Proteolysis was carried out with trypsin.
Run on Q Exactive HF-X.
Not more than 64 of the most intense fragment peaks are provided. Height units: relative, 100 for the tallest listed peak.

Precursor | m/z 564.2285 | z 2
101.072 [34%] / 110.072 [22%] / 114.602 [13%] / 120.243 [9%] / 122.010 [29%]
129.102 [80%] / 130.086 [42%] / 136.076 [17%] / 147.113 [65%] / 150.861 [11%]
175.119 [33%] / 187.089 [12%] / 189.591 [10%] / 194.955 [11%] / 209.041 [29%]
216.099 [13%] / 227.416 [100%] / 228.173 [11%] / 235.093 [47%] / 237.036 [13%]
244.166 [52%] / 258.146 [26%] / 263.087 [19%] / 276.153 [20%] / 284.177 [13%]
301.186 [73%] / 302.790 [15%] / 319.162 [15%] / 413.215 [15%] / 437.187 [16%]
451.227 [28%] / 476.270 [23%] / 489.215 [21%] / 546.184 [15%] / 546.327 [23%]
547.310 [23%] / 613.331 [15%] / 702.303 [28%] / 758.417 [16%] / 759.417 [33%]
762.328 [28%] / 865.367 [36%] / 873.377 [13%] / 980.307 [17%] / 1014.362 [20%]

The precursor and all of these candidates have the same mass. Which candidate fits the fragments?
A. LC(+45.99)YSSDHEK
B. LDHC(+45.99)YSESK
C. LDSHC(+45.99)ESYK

Which one? A, LC(+45.99)YSSDHEK.

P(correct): 0.99
Peak labels: imm(H) = 110.072 | y1-H2O = 129.102 | y1-NH3 = 130.086 | imm(Y) = 136.076 | y1 = 147.113 | a2 = 235.093 | y2-H2O = 258.146 | b2 = 263.087 | y2 = 276.153 | y3 = 413.215 | y6 = 702.303 | y7 = 865.367 | y8 = 1014.362